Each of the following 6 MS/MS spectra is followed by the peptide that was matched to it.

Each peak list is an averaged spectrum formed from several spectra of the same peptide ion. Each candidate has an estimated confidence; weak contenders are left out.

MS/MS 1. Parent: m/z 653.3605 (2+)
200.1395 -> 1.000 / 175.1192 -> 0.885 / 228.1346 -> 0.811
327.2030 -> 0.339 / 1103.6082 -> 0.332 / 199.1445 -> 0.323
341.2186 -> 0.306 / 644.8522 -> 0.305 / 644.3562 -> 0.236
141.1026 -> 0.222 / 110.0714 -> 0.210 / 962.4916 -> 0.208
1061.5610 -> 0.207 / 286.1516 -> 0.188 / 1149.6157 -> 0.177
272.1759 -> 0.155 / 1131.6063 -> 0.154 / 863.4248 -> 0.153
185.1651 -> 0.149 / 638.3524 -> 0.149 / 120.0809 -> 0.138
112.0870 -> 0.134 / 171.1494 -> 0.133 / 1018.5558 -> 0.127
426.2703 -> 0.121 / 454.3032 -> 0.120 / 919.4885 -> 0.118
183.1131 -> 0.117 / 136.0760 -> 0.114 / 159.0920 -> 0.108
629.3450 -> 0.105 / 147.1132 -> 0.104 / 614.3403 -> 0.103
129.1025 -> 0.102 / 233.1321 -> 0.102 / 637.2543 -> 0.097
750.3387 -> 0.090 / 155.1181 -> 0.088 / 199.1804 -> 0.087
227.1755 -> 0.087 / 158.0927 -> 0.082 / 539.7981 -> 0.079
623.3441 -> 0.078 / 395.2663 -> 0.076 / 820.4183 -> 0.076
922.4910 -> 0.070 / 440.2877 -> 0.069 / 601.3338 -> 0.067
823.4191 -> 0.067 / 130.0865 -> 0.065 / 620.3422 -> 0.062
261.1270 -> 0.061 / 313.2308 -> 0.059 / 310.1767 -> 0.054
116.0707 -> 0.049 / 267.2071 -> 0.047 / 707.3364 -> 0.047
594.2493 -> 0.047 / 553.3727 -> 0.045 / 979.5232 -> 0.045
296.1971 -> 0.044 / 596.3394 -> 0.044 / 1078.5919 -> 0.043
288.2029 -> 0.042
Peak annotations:
m/z 175.1192: y_1 +R
m/z 979.5232: y_9
m/z 1078.5919: y_10 +V
m/z 539.7981: y_10^2+
m/z 596.3394: y_11^2+ +I
m/z 228.1346: b_2 +NI
m/z 327.2030: b_3 +V
m/z 426.2703: b_4 +V
m/z 1131.6063: b_11
m/z 158.0927: y_1-NH3
m/z 637.2543: y_6-NH3
m/z 750.3387: y_7-NH3
m/z 863.4248: y_8-NH3
m/z 962.4916: y_9-NH3
m/z 1061.5610: y_10-NH3
m/z 310.1767: b_3-NH3
m/z 200.1395: a_2
m/z 1103.6082: a_11
m/z 644.3562: parent-H2O^2+
m/z 644.8522: parent-NH3^2+
m/z 171.1494: int(VV-CO)
m/z 199.1445: int(VV)
m/z 199.1804: int(IL-CO)
m/z 227.1755: int(IL)
m/z 112.0870: R-NH3 immonium
Top candidate: NIVVILPSSGER plus a sodium ion in place of a proton (+21.982 Da), site not determined (90%)

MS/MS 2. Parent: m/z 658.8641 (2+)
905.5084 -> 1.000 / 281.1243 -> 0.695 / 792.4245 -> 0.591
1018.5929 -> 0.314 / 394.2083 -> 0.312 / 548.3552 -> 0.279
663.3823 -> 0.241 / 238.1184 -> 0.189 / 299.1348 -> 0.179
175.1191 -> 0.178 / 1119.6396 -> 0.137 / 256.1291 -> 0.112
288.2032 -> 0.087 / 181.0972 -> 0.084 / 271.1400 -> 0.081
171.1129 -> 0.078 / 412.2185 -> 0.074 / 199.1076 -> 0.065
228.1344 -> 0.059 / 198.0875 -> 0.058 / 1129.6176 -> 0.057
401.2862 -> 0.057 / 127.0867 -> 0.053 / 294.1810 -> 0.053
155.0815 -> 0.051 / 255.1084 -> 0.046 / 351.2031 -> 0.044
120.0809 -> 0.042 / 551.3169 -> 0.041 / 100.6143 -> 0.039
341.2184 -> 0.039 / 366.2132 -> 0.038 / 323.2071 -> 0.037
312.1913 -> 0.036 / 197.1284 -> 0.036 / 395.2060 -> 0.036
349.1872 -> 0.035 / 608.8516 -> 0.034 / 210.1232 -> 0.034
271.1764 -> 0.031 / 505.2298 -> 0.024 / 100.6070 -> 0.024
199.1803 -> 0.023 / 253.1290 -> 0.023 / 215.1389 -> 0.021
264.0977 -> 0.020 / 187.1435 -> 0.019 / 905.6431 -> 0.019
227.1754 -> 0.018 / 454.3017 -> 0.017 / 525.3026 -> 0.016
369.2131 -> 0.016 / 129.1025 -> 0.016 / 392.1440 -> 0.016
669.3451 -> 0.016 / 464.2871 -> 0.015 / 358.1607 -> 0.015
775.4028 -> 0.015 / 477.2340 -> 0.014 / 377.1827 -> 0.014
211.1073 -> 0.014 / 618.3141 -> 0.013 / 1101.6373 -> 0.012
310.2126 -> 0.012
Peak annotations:
m/z 175.1191: y_1 +R
m/z 288.2032: y_2 +L
m/z 401.2862: y_3 +I
m/z 548.3552: y_4 +F
m/z 663.3823: y_5 +D
m/z 792.4245: y_6 +E
m/z 905.5084: y_7 +L
m/z 1018.5929: y_8 +L
m/z 1119.6396: y_9 +T
m/z 608.8516: y_10^2+ +P
m/z 198.0875: b_2 +(carb)-GP
m/z 299.1348: b_3 +T
m/z 412.2185: b_4 +L
m/z 525.3026: b_5 +L
m/z 271.1764: y_2-NH3
m/z 775.4028: y_6-NH3
m/z 1101.6373: y_9-H2O
m/z 551.3169: y_9-H2O^2+
m/z 281.1243: b_3-H2O
m/z 394.2083: b_4-H2O
m/z 271.1400: a_3
m/z 171.1129: int(PT-CO)
m/z 181.0972: int(PT-H2O)
m/z 187.1435: int(TL-CO)
m/z 197.1284: int(TL-H2O)
m/z 199.1076: int(PT)
m/z 199.1803: int(LL-CO)
m/z 215.1389: int(TL)
m/z 227.1754: int(LL)
m/z 294.1810: int(PTL-H2O)
m/z 312.1913: int(PTL)
m/z 358.1607: int(LED)
m/z 392.1440: int(EDF)
m/z 505.2298: int(LEDF)
m/z 669.3451: int(PTLLED)
m/z 120.0809: F immonium
m/z 395.2060: b_4-H2O isotope
Top candidate: (carb)-GPTLLEDFILR (99%)
Molecular formula: C60H97N15O18; Backbone bonds with an ion: 10 of 10

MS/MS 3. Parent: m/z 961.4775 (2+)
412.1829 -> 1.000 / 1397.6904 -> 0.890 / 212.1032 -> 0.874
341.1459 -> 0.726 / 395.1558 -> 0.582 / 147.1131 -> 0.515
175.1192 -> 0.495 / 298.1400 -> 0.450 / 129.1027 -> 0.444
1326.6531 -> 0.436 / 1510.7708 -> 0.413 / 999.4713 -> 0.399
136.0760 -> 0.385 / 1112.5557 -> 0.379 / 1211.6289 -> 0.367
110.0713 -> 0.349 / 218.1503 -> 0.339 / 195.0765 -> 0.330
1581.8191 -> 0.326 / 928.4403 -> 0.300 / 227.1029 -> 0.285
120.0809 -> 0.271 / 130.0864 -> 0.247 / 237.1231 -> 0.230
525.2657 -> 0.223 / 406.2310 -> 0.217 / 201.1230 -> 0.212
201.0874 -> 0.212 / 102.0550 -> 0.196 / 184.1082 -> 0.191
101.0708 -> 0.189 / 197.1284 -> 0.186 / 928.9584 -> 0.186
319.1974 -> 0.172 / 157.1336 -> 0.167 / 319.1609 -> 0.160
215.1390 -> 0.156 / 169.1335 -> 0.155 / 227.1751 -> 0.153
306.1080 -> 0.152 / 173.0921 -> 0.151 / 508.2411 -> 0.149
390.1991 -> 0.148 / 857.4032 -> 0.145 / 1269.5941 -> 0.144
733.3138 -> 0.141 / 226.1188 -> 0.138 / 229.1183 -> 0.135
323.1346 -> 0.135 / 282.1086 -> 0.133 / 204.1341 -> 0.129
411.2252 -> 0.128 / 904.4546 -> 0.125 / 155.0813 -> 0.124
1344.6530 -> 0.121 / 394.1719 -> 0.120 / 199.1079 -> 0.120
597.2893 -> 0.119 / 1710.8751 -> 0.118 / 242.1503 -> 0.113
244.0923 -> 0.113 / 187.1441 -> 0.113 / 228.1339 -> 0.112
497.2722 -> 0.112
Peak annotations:
m/z 147.1131: y_1 +K
m/z 218.1503: y_2 +A
m/z 319.1974: y_3 +T
m/z 406.2310: y_4 +S
m/z 857.4032: y_9
m/z 928.4403: y_10 +A
m/z 999.4713: y_11 +A
m/z 1112.5557: y_12 +I
m/z 1211.6289: y_13 +V
m/z 1326.6531: y_14 +D
m/z 1397.6904: y_15 +A
m/z 1510.7708: y_16 +I
m/z 1581.8191: y_17 +A
m/z 1710.8751: y_18 +E
m/z 904.4546: y_19^2+ +P
m/z 212.1032: b_2 +NP
m/z 341.1459: b_3 +E
m/z 412.1829: b_4 +A
m/z 525.2657: b_5 +I
m/z 1344.6530: b_14
m/z 129.1027: y_1-H2O
m/z 130.0864: y_1-NH3
m/z 201.1230: y_2-NH3
m/z 195.0765: b_2-NH3
m/z 323.1346: b_3-H2O
m/z 394.1719: b_4-H2O
m/z 395.1558: b_4-NH3
m/z 508.2411: b_5-NH3
m/z 184.1082: a_2
m/z 497.2722: a_5
m/z 155.0813: int(TA-H2O)
m/z 173.0921: int(TA)
m/z 199.1079: int(PE-CO)
m/z 201.0874: int(EA)
m/z 227.1029: int(PE)
m/z 298.1400: int(PEA)
m/z 411.2252: int(PEAI)
m/z 597.2893: int(PEAIAD)
m/z 102.0550: E immonium
Top candidate: NPEAIADVIAAGAETASTAK with a sodium ion in place of a proton (+21.982 Da); the site is not settled (99%)

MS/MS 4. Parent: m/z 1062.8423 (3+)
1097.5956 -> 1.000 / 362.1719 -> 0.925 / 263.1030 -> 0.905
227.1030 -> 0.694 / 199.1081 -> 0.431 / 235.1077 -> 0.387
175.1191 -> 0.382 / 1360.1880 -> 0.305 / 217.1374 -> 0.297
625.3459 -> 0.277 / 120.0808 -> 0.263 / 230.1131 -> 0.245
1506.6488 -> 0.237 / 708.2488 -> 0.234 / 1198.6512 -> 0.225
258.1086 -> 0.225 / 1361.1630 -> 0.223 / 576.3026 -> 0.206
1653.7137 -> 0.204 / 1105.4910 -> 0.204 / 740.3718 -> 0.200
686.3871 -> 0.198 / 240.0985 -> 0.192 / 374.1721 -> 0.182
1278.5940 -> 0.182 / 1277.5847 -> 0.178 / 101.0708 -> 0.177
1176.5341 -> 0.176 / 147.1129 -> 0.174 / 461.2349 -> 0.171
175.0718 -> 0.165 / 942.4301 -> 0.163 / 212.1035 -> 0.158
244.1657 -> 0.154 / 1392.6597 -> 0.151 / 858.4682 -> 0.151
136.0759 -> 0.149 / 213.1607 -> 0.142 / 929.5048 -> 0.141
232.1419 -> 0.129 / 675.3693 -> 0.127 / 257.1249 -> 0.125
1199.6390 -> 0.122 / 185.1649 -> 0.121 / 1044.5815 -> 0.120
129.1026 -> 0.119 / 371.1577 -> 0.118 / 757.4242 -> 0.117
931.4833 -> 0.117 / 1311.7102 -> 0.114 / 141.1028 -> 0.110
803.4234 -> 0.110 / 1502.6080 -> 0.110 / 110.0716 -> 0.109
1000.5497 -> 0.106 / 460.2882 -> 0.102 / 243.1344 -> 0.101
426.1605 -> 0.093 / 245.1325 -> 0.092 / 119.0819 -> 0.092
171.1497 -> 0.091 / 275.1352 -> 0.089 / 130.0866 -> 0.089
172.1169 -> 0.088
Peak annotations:
m/z 175.1191: y_1 +R
m/z 460.2882: y_4 +LTA
m/z 686.3871: y_6 +PE
m/z 757.4242: y_7 +A
m/z 858.4682: y_8 +T
m/z 929.5048: y_9 +A
m/z 1000.5497: y_10 +A
m/z 1097.5956: y_11 +P
m/z 1198.6512: y_12 +T
m/z 1311.7102: y_13 +I
m/z 175.0718: b_2 +SS
m/z 1502.6080: b_14
m/z 258.1086: b_3-H2O
m/z 362.1719: int(M(ox)IT)
m/z 101.0708: Q immonium
m/z 136.0759: Y immonium
m/z 1199.6390: y_12 isotope
Top candidate: SSTQPASDIYEDEGILM(ox)ITPAATAPELTAR with a sodium ion in place of a proton (+21.982 Da) (unlocalised) (90%)

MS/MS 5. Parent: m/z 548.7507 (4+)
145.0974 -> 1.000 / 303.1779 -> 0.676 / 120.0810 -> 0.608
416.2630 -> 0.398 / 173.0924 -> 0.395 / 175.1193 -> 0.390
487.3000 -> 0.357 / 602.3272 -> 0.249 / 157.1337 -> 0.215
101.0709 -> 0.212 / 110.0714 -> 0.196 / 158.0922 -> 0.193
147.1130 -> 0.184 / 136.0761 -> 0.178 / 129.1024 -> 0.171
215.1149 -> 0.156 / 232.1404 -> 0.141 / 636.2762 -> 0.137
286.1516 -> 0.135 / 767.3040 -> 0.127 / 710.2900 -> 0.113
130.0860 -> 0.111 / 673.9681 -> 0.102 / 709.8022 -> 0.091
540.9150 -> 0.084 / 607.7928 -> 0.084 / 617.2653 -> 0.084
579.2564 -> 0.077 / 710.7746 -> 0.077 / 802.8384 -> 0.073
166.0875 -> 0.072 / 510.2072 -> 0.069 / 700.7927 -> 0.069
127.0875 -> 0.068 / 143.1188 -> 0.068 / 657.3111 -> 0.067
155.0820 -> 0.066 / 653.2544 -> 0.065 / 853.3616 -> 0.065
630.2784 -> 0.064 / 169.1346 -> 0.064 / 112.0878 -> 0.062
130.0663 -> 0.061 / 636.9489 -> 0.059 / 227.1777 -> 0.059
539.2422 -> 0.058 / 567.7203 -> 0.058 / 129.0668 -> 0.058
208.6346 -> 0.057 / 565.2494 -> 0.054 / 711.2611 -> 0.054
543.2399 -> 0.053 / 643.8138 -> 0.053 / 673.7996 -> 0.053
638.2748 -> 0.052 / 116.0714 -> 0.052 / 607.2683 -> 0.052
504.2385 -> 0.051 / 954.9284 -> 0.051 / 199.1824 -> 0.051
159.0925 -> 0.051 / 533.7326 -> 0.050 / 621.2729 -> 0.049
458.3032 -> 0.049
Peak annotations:
m/z 175.1193: y_1 +R
m/z 232.1404: y_2 +G
m/z 303.1779: y_3 +A
m/z 416.2630: y_4 +L
m/z 208.6346: y_4^2+
m/z 487.3000: y_5 +A
m/z 602.3272: y_6 +D
m/z 540.9150: y_14^3+
m/z 579.2564: y_15^3+ +D
m/z 617.2653: y_16^3+ +N
m/z 636.2762: y_17^3+ +G
m/z 673.9681: y_18^3+ +L
m/z 173.0924: b_2 +TA
m/z 158.0922: y_1-NH3
m/z 215.1149: y_2-NH3
m/z 286.1516: y_3-NH3
m/z 155.0820: b_2-H2O
m/z 145.0974: a_2
m/z 101.0709: int(AG-CO)
m/z 129.0668: int(AG)
m/z 110.0714: H immonium
m/z 112.0878: R-NH3 immonium
m/z 120.0810: F immonium
m/z 136.0761: Y immonium
m/z 159.0925: y_1-NH3 isotope
Top candidate: TALGNDYHALFSFDDALAGR, carrying a potassium ion in place of a proton (+37.956 Da) at an undetermined site (99%)

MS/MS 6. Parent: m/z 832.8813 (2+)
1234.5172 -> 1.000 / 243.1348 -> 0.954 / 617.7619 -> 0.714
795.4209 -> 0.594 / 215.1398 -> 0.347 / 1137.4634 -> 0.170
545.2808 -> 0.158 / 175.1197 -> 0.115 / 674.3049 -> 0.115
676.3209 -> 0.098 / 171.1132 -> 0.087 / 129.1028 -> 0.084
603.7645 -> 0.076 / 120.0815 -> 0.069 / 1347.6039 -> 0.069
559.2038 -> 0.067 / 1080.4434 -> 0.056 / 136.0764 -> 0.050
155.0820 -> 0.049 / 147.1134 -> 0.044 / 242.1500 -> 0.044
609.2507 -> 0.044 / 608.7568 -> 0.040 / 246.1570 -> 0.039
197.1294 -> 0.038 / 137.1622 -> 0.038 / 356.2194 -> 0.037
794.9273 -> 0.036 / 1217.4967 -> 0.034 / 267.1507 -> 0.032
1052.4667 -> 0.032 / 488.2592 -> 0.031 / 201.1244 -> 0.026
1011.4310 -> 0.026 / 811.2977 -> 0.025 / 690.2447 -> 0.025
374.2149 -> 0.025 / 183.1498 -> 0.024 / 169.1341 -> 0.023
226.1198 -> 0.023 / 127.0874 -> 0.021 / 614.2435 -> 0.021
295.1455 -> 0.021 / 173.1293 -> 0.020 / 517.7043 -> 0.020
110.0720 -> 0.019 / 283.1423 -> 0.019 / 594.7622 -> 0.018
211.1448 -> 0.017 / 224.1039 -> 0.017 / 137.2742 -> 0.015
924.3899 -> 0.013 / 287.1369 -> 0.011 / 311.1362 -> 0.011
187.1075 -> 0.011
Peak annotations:
m/z 175.1197: y_1 +R
m/z 246.1570: y_2 +A
m/z 374.2149: y_3 +Q
m/z 488.2592: y_4 +N
m/z 545.2808: y_5 +G
m/z 1052.4667: y_9
m/z 243.1348: b_2 +IE
m/z 356.2194: b_3 +I
m/z 1137.4634: y_10-H2O
m/z 215.1398: a_2
m/z 127.0874: int(PG-CO)
m/z 155.0820: int(PG)
m/z 173.1293: int(SL-CO)
m/z 183.1498: int(IP-CO)
m/z 201.1244: int(SL)
m/z 211.1448: int(IP)
Top candidate: IEIPGCSLC(cam)M(ox)GNQAR (98%)
Molecular formula: C66H113N21O23S3; Backbone bonds with an ion: 8 of 14

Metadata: Sample from Escherichia coli. Precursor fragmentation: HCD.